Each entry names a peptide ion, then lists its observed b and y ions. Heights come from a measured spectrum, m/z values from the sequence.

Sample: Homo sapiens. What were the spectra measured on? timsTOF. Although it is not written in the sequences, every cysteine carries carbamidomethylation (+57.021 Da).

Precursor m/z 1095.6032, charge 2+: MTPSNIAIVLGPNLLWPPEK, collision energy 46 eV
-----
470.261[999] (y4),
1150.625[524] (y10),
1040.581[413] (b10),
417.180[390] (b4),
828.428[371] (b8),
531.223[364] (b5),
715.344[352] (b7),
1362.778[344] (y12),
1093.604[283] (y9),
373.208[264] (y3),
1097.602[264] (b11),
1263.710[230] (y11),
1546.899[230] (y14),
1475.862[226] (y13),
996.551[207] (y8),
656.340[195] (y5),
644.307[168] (b6),
927.497[168] (b9),
1534.866[126] (b15)
-----

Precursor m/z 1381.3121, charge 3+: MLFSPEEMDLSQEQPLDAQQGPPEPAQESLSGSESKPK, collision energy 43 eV
-----
912.952[999] (y18(2+)),
884.442[949] (y17(2+)),
392.200[743] (b3),
1239.111[652] (y24(2+)),
1019.537[388] (y10),
245.132[256] (b2),
1276.638[198] (y12)
-----

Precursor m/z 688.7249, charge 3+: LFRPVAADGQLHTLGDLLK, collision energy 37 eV
-----
846.447[999] (b16(2+)),
1055.563[556] (b10),
703.881[537] (b13(2+)),
545.329[529] (y5),
464.256[517] (b9(2+)),
788.933[513] (b15(2+)),
653.357[509] (b12(2+)),
373.281[490] (y3),
448.764[447] (y8(2+)),
260.197[423] (y2),
528.285[419] (b10(2+)),
870.483[419] (b8),
569.335[408] (y10(2+)),
759.461[400] (y7),
1168.647[353] (b11),
690.878[341] (y13(2+)),
760.423[337] (b14(2+)),
658.413[321] (y6),
959.531[317] (b18(2+)),
927.505[310] (b9),
902.989[282] (b17(2+)),
505.306[274] (y9(2+)),
824.457[270] (y16(2+)),
896.520[266] (y8),
584.827[247] (b11(2+)),
597.846[235] (y11(2+)),
488.308[223] (y4),
1009.604[212] (y9),
417.261[208] (b3),
1305.706[204] (b12),
613.382[188] (b5),
684.419[188] (b6),
1309.711[145] (y12),
755.456[114] (b7)
-----

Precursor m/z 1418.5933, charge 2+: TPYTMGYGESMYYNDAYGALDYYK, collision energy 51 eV
-----
594.259[999] (b5),
829.409[652] (y7),
871.365[631] (b8),
588.266[589] (y4),
701.350[589] (y5)
-----

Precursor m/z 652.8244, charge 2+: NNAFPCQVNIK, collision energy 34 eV
-----
858.450[999] (y7),
447.199[350] (b4),
229.093[342] (b2),
300.130[335] (b3),
473.308[296] (y4),
1005.519[285] (y8),
704.282[275] (b6),
601.367[221] (y5),
374.240[203] (y3),
931.409[157] (b8),
1076.556[139] (y9),
1158.536[125] (b10),
761.397[111] (y6)
-----

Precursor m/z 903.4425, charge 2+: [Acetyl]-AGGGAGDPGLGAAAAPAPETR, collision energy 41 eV
-----
502.262[999] (y4),
883.463[820] (y9),
1278.680[820] (y14),
413.178[624] (b6),
625.258[624] (b8),
1011.522[619] (y11),
276.167[559] (y2),
285.119[510] (b4),
356.156[500] (b5),
670.352[467] (y6),
923.422[440] (b12),
741.389[407] (y7),
228.098[402] (b3),
812.426[331] (y8),
528.205[320] (b7),
573.299[315] (y5),
682.279[304] (b9),
954.500[293] (y10),
1136.533[250] (b15),
852.385[244] (b11),
994.459[239] (b13),
795.363[228] (b10),
1181.627[201] (y13)
-----

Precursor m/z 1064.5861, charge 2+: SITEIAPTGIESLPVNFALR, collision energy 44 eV
-----
544.298[999] (b5),
615.335[951] (b6),
816.473[508] (y7),
431.214[463] (b4),
302.171[383] (b3),
288.203[340] (y2),
506.309[280] (y4),
712.388[273] (b7),
1145.631[273] (y10),
620.352[240] (y5),
1312.699[240] (b13),
719.420[235] (y6),
983.541[220] (b10),
929.557[173] (y8),
1315.737[168] (y12),
359.240[160] (y3),
1513.837[145] (y14),
1258.715[143] (y11),
1409.752[143] (b14),
1584.874[133] (y15),
1016.589[123] (y9),
1416.785[113] (y13),
1697.958[105] (y16),
1112.583[103] (b11),
813.435[93] (b8),
870.457[93] (b9)
-----

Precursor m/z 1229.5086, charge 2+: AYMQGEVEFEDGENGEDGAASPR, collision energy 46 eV
-----
1274.524[999] (y13),
779.339[709] (b7),
551.228[700] (b5),
1299.520[452] (b11),
802.369[444] (y8),
1102.476[427] (y11)
-----

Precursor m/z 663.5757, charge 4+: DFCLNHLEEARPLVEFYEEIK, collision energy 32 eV
-----
747.404[999] (y12(2+)),
912.441[557] (b15(2+)),
798.385[530] (b13(2+)),
741.843[511] (b12(2+)),
811.925[392] (y13(2+)),
263.103[380] (b2),
414.711[369] (y6(2+)),
615.266[353] (b10(2+)),
681.345[338] (y5),
633.834[330] (y10(2+)),
932.988[311] (y15(2+)),
847.920[304] (b14(2+)),
828.414[292] (y6),
1067.507[284] (b17(2+)),
518.282[273] (y4),
985.975[273] (b16(2+)),
876.446[269] (y14(2+)),
1001.518[258] (y16(2+)),
423.133[246] (b3),
957.456[238] (y7),
389.239[184] (y3),
1115.081[161] (y18(2+)),
1058.539[135] (y17(2+)),
787.319[131] (b6),
1056.525[104] (y8)
-----

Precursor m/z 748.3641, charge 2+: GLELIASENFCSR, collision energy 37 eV
-----
970.405[999] (y8),
300.155[972] (b3),
413.239[702] (b4),
526.324[682] (b5),
1083.489[487] (y9),
597.361[471] (b6),
1325.615[301] (y11),
812.336[274] (y6),
899.368[240] (y7),
422.182[184] (y3),
569.250[165] (y4),
1196.573[163] (y10),
684.393[161] (b7),
1074.547[152] (b10),
813.435[140] (b8),
262.151[113] (y2),
683.293[88] (y5)
-----

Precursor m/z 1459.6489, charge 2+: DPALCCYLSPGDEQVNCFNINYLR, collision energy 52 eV
-----
1080.449[999] (b9),
451.266[946] (y3),
939.505[861] (y7),
880.333[808] (b7),
993.417[404] (b8)
-----

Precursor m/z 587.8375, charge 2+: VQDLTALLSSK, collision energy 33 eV
-----
947.541[999] (y9),
343.161[926] (b3),
547.345[633] (y5),
321.177[536] (y3),
719.430[457] (y7),
228.134[400] (b2),
618.382[366] (y6),
1075.599[351] (y10),
456.245[315] (b4),
434.261[251] (y4),
741.414[227] (b7),
832.514[221] (y8),
854.498[221] (b8),
941.530[200] (b9),
234.145[197] (y2),
628.330[154] (b6),
557.293[112] (b5)
-----